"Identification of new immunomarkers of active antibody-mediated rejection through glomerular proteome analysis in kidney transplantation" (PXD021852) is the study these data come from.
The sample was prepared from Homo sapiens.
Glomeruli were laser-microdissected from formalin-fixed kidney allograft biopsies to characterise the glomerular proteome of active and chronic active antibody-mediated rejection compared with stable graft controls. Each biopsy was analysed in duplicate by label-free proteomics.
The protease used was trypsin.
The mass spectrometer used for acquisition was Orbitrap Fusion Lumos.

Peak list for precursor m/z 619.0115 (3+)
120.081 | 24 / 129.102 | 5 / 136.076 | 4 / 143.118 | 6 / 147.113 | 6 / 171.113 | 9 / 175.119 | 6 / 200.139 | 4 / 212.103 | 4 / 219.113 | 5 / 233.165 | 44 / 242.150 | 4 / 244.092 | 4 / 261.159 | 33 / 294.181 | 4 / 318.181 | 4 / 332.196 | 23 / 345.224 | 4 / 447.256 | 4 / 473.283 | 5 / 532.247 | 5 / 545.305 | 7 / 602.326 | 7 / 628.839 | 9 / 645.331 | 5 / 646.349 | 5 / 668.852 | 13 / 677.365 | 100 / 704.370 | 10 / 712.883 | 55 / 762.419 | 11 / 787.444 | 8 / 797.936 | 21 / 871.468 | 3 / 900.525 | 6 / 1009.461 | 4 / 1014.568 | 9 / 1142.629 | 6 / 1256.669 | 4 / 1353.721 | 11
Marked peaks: [(677.365, "y11(2+)"), (712.883, "y12(2+)"), (233.165, "a2"), (261.159, "b2"), (120.081, "F immonium"), (332.196, "b3"), (797.936, "y14(2+)"), (668.852, "y11-NH3(2+)"), (1353.721, "y11"), (762.419, "y13(2+)"), (704.370, "y12-NH3(2+)"), (628.839, "y10(2+)"), (171.113, "internal AV"), (1014.568, "y8"), (787.444, "y6"), (602.326, "y5"), (175.119, "y1"), (143.118, "internal AV-CO"), (1142.629, "y9"), (900.525, "y7"), (219.113, "internal FA"), (473.283, "y4"), (212.103, "internal PN"), (318.181, "internal FAV"), (242.150, "internal AVA"), (345.224, "y3"), (1256.669, "y10"), (871.468, "y15(2+)")]
Leading candidate: LFAVAPNQNLK(+57.02)EQGLR
Conf.: 90%
Alternative assignments: none
Formula: C82H135N25O24 | Calculated monoisotopic mass: 1854.0112 Da | Precursor error: +0.8 ppm | Bond coverage: 14 of 15 | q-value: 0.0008 | Protein's organism: Homo sapiens | Observed mass: 1854.013 Da